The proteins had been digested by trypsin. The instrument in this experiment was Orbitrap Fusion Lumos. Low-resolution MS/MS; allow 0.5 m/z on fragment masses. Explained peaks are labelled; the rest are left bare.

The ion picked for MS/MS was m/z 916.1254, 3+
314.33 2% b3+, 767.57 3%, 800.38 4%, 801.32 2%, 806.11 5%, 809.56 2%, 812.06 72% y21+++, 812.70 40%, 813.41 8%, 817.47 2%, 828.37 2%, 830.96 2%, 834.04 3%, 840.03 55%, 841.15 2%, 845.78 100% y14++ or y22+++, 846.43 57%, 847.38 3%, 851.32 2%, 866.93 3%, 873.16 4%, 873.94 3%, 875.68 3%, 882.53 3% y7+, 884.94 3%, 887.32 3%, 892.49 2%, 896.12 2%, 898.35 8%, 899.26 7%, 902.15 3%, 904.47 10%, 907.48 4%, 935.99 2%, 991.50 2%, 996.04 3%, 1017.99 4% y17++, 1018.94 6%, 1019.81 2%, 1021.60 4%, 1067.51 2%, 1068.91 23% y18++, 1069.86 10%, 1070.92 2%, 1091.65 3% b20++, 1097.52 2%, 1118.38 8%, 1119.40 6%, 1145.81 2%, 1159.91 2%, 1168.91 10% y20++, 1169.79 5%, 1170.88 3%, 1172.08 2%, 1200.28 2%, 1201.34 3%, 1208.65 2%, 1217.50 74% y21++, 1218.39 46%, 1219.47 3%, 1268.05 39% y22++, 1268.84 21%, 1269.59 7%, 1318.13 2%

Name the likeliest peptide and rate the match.
LVTPTVTDDDLLFLLAHDSDEFNR (near certain, 99%)

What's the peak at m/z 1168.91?
m/z 1168.91 corresponds to y20++, i.e. the last 20 residues (TVTDDDLLFLLAHDSDEFNR), charge 2+.